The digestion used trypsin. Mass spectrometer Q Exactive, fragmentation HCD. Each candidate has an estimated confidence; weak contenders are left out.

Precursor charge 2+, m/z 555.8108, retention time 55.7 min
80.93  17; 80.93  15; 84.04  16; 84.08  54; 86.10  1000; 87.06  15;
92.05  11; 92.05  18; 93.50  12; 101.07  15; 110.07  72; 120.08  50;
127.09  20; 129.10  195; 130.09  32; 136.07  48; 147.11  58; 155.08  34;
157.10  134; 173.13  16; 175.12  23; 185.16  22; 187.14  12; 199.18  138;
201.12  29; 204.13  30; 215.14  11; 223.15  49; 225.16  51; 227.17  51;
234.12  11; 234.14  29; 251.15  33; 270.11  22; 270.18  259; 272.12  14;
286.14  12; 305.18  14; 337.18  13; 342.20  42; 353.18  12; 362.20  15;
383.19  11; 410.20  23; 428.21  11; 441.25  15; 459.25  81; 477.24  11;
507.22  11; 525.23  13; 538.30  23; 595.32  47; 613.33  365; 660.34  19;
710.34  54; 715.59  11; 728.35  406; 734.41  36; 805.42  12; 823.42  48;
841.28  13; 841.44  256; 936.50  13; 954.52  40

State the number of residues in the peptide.
Its length is 12 residues.

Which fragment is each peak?
mz,ion
147.11,y1
204.13,y2
305.18,y3
362.20,y4
459.25,y5
613.33,y7
728.35,y8
841.44,y9
954.52,y10
157.10,b2
270.18,b3
130.09,y1-NH3
441.25,y5-H2O
538.30,y6-H2O
595.32,y7-H2O
710.34,y8-H2O
823.42,y9-H2O
129.10,a2
127.09,GP-CO internal
155.08,GP internal
199.18,IL-CO internal
227.17,IL internal
270.11,DGP internal
286.14,LDG internal
342.20,ILD internal
353.18,PPGT internal
383.19,LDGP internal
410.20,PPGTG internal
84.08,Imm-K-NH3
86.10,Imm-L/I

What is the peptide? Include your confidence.
- GVILDGPPGTGK: near certain, 99%

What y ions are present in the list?
y1, y2, y3, y4, y5, y7, y8, y9 and y10.